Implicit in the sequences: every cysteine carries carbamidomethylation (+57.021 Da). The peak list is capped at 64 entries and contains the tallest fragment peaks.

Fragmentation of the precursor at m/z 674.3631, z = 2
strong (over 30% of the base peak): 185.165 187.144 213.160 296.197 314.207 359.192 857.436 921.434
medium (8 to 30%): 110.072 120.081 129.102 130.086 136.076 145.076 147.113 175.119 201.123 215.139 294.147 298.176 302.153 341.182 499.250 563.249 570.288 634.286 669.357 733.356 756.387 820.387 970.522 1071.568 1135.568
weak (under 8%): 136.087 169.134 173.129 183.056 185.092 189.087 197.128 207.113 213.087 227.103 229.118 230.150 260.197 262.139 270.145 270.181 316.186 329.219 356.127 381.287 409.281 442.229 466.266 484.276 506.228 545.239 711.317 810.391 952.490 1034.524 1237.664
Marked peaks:
129.102,y1-H2O
130.086,y1-NH3
147.113,y1
185.092,internal PD-CO
185.165,a2
187.144,internal IT-CO
189.087,internal TS
197.128,internal IT-H2O
213.087,internal PD
213.160,b2
215.139,internal IT
262.139,y2
296.197,b3-H2O
298.176,internal TIT-H2O
314.207,b3
316.186,internal TIT
341.182,y3-H2O
359.192,y3
409.281,b4-H2O
442.229,y4-CH4SO
499.250,y5-CH4SO
506.228,y4
545.239,y5-H2O
563.249,y5
570.288,y6-CH4SO
634.286,y6
669.357,y7-CH4SO
733.356,y7
756.387,y8-CH4SO
820.387,y8
857.436,y9-CH4SO
921.434,y9
970.522,y10-CH4SO
1034.524,y10
1071.568,y11-CH4SO
1135.568,y11
Call: VITITSVAGM(+15.99)PDK
Confidence: 99%
Monoisotopic mass: 1346.7116 Da
Mass error: +0.1 ppm
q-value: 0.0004

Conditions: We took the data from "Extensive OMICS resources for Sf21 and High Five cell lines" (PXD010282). Organisms in this study: Spodoptera frugiperda and Trichoplusia ni. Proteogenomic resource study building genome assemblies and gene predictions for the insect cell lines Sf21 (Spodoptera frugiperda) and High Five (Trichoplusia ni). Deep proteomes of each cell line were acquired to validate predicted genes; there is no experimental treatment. The digesting enzyme was trypsin. The peak lists were processed by MaxQuant, which moves fragments of known charge to their 1+ m/z.